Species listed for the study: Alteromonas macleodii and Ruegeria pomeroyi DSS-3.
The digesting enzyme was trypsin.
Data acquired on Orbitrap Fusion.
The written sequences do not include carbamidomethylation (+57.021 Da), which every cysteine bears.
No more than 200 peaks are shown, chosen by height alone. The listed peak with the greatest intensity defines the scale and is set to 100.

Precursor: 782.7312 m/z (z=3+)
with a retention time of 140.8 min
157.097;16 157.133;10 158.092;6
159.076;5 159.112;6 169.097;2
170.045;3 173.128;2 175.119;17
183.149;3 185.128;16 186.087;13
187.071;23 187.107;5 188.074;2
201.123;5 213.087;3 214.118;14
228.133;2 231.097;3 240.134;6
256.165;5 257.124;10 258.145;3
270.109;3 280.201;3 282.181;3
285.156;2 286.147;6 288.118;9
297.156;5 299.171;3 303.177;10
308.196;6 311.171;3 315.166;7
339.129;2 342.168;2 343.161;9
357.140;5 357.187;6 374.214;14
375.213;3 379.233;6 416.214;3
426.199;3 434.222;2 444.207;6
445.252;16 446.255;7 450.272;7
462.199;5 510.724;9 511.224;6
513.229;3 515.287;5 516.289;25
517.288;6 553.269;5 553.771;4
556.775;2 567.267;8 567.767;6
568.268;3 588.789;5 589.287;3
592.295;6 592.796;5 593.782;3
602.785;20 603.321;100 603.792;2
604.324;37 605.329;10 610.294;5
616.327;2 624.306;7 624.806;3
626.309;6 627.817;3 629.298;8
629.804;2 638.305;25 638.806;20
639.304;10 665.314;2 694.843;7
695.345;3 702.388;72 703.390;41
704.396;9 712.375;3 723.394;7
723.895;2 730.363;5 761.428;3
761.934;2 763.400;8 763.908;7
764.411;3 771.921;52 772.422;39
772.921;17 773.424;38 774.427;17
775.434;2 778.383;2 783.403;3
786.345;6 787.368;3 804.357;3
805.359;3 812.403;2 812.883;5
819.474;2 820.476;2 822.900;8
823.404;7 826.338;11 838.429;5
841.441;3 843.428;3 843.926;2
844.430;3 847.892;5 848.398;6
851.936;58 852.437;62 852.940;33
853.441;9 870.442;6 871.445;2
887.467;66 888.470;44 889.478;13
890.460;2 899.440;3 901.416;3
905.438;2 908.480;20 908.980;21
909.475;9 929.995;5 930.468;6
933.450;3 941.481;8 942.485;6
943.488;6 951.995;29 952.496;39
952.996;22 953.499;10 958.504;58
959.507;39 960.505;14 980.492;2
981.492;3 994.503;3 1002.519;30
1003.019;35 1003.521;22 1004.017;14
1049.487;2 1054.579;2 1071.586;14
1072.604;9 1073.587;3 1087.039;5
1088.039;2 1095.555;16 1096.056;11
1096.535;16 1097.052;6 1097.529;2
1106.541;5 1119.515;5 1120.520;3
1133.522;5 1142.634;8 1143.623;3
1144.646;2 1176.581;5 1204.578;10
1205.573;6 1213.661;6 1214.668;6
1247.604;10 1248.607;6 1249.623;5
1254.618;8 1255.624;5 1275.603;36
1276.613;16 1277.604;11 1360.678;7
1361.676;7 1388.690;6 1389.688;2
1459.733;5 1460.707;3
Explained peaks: none made
Likeliest peptide: not identified
Neutral mass: 2345.172 Da